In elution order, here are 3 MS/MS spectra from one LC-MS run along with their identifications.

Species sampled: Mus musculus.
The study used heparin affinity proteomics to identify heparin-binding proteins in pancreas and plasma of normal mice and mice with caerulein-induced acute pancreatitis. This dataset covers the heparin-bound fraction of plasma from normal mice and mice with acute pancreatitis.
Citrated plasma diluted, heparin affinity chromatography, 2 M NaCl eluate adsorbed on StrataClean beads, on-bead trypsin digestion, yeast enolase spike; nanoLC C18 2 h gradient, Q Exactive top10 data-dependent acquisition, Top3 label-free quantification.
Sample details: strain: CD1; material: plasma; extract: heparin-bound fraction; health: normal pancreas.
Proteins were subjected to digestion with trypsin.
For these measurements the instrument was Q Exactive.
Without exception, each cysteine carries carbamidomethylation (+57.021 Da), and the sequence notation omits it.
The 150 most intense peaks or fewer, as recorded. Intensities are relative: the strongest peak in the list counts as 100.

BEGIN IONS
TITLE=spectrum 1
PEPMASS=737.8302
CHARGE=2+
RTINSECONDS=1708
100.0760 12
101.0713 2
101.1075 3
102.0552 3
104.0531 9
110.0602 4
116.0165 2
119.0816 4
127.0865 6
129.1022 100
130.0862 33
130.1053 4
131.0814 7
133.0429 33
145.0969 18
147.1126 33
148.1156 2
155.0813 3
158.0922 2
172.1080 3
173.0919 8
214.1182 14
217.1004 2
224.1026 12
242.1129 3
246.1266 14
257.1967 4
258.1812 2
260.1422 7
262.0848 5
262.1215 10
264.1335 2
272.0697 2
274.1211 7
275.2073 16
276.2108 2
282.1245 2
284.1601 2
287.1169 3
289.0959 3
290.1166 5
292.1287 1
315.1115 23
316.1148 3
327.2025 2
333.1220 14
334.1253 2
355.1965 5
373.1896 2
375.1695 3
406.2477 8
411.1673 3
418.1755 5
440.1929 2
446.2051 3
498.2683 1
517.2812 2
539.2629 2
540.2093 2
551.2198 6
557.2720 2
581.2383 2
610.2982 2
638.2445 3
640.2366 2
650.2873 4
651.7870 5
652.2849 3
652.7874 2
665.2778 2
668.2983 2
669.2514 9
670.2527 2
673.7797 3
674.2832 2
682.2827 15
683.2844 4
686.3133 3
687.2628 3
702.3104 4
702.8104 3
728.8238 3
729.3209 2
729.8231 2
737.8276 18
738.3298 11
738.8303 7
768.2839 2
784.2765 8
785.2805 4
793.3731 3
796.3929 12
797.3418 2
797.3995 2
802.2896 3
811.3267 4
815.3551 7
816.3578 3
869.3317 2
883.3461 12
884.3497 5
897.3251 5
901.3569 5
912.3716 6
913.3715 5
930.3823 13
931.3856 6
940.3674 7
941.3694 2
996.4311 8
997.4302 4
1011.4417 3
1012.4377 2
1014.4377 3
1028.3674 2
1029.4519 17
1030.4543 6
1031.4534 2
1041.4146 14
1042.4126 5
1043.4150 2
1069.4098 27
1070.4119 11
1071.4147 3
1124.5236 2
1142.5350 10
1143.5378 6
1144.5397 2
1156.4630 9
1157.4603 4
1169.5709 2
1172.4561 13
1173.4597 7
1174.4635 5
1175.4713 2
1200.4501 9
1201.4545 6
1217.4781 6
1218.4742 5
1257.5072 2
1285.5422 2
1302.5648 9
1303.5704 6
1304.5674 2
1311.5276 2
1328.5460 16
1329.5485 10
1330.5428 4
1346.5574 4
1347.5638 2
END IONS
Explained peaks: 101.1075 = K immonium | 102.0552 = E immonium | 104.0531 = M immonium | 129.1022 = y(1)-H2O | 130.0862 = y(1)-NH3 | 130.1053 = y(1)-H2O isotope | 133.0429 = C(cam) immonium | 145.0969 = a(2) | 147.1126 = y(1) | 148.1156 = y(1) isotope | 155.0813 = b(2)-H2O | 173.0919 = b(2) | 246.1266 = internal CL-CO | 257.1967 = y(2)-H2O | 258.1812 = y(2)-NH3 | 260.1422 = internal MK | 262.0848 = internal TC | 274.1211 = internal CL | 275.2073 = y(2) | 276.2108 = y(2) isotope | 315.1115 = b(3)-H2O | 316.1148 = b(3)-H2O isotope | 333.1220 = b(3) | 334.1253 = b(3) isotope | 373.1896 = internal CLV | 375.1695 = internal TCL | 406.2477 = y(3) | 446.2051 = b(4) | 517.2812 = y(4)-H2O | 651.7870 = y(10)++ | 652.2849 = y(10)++ isotope | 652.7874 = y(10)++ 2nd isotope | 682.2827 = b(6) | 683.2844 = b(6) isotope | 702.3104 = y(11)++ | 702.8104 = y(11)++ isotope | 728.8238 = p-H2O++ | 729.3209 = p-H2O++ isotope | 729.8231 = p-H2O++ 2nd isotope | 737.8276 = p++ | 738.3298 = p++ isotope | 738.8303 = p++ 2nd isotope | 793.3731 = y(6) | 811.3267 = b(7) | 912.3716 = y(7)-H2O | 913.3715 = y(7)-H2O isotope | 930.3823 = y(7) | 931.3856 = y(7) isotope | 940.3674 = b(8) | 941.3694 = b(8) isotope | 1011.4417 = y(8)-H2O | 1012.4377 = y(8)-H2O isotope | 1029.4519 = y(8) | 1030.4543 = y(8) isotope | 1031.4534 = y(8) 2nd isotope | 1041.4146 = a(9) | 1042.4126 = a(9) isotope | 1043.4150 = a(9) 2nd isotope | 1069.4098 = b(9) | 1070.4119 = b(9) isotope | 1071.4147 = b(9) 2nd isotope | 1124.5236 = y(9)-H2O | 1142.5350 = y(9) | 1143.5378 = y(9) isotope | 1144.5397 = y(9) 2nd isotope | 1172.4561 = a(10) | 1173.4597 = a(10) isotope | 1174.4635 = a(10) 2nd isotope | 1175.4713 = a(10) 3rd isotope | 1200.4501 = b(10) | 1201.4545 = b(10) isotope | 1285.5422 = y(10)-NH3 | 1302.5648 = y(10) | 1303.5704 = y(10) isotope | 1304.5674 = y(10) 2nd isotope | 1311.5276 = b(11)-NH3 | 1328.5460 = b(11) | 1329.5485 = b(11) isotope | 1330.5428 = b(11) 2nd isotope
First choice: ATCLVDEEEMKK plus a sodium ion in place of a proton (+21.982 Da), site not determined [90%]
From protein: Inter-alpha-trypsin inhibitor heavy chain H1 (Itih1, Q61702)

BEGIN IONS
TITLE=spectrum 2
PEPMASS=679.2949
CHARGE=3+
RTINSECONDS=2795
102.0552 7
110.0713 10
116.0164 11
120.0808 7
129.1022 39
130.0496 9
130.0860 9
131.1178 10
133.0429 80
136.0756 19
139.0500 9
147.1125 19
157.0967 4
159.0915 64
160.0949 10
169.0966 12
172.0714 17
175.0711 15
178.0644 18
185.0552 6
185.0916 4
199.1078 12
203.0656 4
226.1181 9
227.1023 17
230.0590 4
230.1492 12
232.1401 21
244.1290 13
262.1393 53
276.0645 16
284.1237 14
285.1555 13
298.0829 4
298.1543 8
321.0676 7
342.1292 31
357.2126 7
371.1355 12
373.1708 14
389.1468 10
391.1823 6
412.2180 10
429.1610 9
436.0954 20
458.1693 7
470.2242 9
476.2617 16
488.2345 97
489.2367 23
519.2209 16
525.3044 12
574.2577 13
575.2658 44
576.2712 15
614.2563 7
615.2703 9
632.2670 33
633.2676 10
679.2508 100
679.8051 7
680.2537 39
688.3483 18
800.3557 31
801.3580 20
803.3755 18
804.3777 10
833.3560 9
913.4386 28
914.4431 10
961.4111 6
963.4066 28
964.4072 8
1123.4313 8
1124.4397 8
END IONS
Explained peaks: 102.0552 = E immonium | 129.1022 = y(1)-H2O | 130.0860 = y(1)-NH3 | 133.0429 = C(cam) immonium | 147.1125 = y(1) | 157.0967 = internal SP-CO | 159.0915 = W immonium | 160.0949 = W immonium isotope | 169.0966 = internal PA | 175.0711 = a(2) | 185.0552 = b(2)-H2O | 185.0916 = internal SP | 199.1078 = internal PE-CO | 203.0656 = b(2) | 227.1023 = internal PE | 244.1290 = y(2)-H2O | 262.1393 = y(2) | 276.0645 = internal CD | 284.1237 = internal DPA | 321.0676 = internal CC | 342.1292 = internal PED | 371.1355 = b(3)-H2O | 373.1708 = y(3)-H2O | 389.1468 = b(3) | 391.1823 = y(3) | 412.2180 = internal KDPA | 429.1610 = internal SPED | 436.0954 = internal CCD | 470.2242 = y(4)-H2O | 488.2345 = y(4) | 489.2367 = y(4) isotope | 575.2658 = y(5) | 576.2712 = y(5) isotope | 614.2563 = b(5)-H2O | 632.2670 = b(5) | 633.2676 = b(5) isotope | 688.3483 = y(6) | 800.3557 = b(7) | 801.3580 = b(7) isotope | 803.3755 = y(7) | 804.3777 = y(7) isotope | 913.4386 = b(8) | 914.4431 = b(8) isotope | 963.4066 = y(8) | 964.4072 = y(8) isotope | 1123.4313 = y(9) | 1124.4397 = y(9) isotope
First choice: N(deam)SWKDPALCCDLSPEDK [98%]
Molecular formula: C85H130N22O32S2 | Bond coverage: 13 of 16

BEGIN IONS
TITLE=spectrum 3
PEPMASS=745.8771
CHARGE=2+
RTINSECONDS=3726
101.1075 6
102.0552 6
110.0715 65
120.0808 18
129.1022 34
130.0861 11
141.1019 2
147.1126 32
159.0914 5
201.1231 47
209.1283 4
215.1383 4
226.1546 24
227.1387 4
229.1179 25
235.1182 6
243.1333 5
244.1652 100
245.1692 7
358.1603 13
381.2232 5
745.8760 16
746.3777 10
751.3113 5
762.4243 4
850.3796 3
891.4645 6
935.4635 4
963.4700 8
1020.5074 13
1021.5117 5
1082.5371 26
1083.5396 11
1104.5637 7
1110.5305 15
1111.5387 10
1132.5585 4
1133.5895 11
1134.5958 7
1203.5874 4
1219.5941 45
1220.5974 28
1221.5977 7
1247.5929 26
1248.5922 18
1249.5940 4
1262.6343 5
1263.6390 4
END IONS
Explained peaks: 101.1075 = K immonium | 102.0552 = E immonium | 110.0715 = H immonium | 120.0808 = F immonium | 129.1022 = y(1)-H2O | 130.0861 = y(1)-NH3 | 147.1126 = y(1) | 201.1231 = a(2) | 215.1383 = internal LE-CO | 226.1546 = y(2)-H2O | 227.1387 = y(2)-NH3 | 229.1179 = b(2) | 235.1182 = internal HP | 243.1333 = internal LE | 244.1652 = y(2) | 245.1692 = y(2) isotope | 358.1603 = b(3) | 381.2232 = y(3) | 745.8760 = p++ | 746.3777 = p++ isotope | 751.3113 = b(6) | 850.3796 = b(7) | 891.4645 = y(7) | 935.4635 = a(8) | 963.4700 = b(8) | 1020.5074 = y(8) | 1021.5117 = y(8) isotope | 1082.5371 = a(9) | 1083.5396 = a(9) isotope | 1110.5305 = b(9) | 1111.5387 = b(9) isotope | 1133.5895 = y(9) | 1134.5958 = y(9) isotope | 1219.5941 = a(10) | 1220.5974 = a(10) isotope | 1221.5977 = a(10) 2nd isotope | 1247.5929 = b(10) | 1248.5922 = b(10) isotope | 1249.5940 = b(10) 2nd isotope | 1262.6343 = y(10) | 1263.6390 = y(10) isotope
First choice: DLEIEEVLFHPK + a sodium ion in place of a proton (+21.982 Da) (site open) [90%]